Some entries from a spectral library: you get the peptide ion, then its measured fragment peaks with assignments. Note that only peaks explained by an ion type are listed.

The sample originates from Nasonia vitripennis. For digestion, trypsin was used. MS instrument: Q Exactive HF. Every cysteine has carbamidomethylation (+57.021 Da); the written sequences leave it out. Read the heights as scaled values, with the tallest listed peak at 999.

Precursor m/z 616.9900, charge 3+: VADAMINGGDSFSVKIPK
    244.165,999 <y2>
    143.118,581 <a2>
    171.113,461 <b2>
    1248.657,432 <y12>
    318.111,407 <DAM internal>
    286.139,380 <b3>
    624.831,271 <y12^2>
    681.374,241 <y13^2>
    129.102,239 <y1-H2O>
    1134.615,227 <y11>
    258.109,214 <ADA internal>
    217.136,208 <MI-CO internal>
    357.176,180 <b4>
    875.453,180 <y17^2>
    905.549,160 <y8>
    147.113,152 <y1>
    357.248,146 <y3>
    226.154,136 <y2-H2O>
    485.342,136 <y4>
    839.926,135 <y16^2>
    746.898,134 <y14^2>
    671.444,129 <y6>
    389.145,128 <ADAM internal>
    187.071,116 <AD internal>
    567.809,108 <y11^2>
    203.085,105 <AM internal>
    782.409,98 <y15^2>
    1231.625,98 <y12-NH3>
    159.076,76 <AD-CO internal>
    329.182,75 <a4>
    428.284,67 <SVKI internal>
    344.118,42 <NGGD internal>
    245.130,41 <MI internal>
    1020.561,41 <y9>
    431.195,40 <DAMI internal>
    228.134,38 <IN internal>
    130.086,35 <y1-NH3>
    1361.730,32 <y13>
    488.215,32 <b5>
Assignment confidence: confident, 99%

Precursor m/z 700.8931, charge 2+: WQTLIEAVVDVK
    159.091,999 <imm W>
    1086.638,560 <y10>
    298.118,463 <b2-NH3>
    315.143,381 <b2>
    872.507,303 <y8>
    759.424,297 <y7>
    246.181,255 <y2>
    460.275,176 <y4>
    985.590,173 <y9>
    1197.674,171 <y11-NH3>
    147.112,171 <y1>
    129.102,162 <y1-H2O>
    630.383,152 <y6>
    361.207,142 <y3>
    416.193,142 <b3>
    171.111,104 <AV internal>
    559.344,97 <y5>
    398.179,95 <b3-H2O>
    215.139,91 <TL internal>
    314.170,77 <IEA internal>
    130.086,67 <y1-NH3>
    287.150,60 <a2>
    1214.695,57 <y11>
    598.848,54 <y11-H2O^2>
    413.238,47 <IEAV internal>
    143.118,45 <AV-CO internal>
    243.133,45 <IE internal>
    230.113,44 <QT internal>
    511.266,43 <b4-H2O>
    741.412,41 <y7-H2O>
    300.155,37 <EAV internal>
Assignment confidence: confident, 99%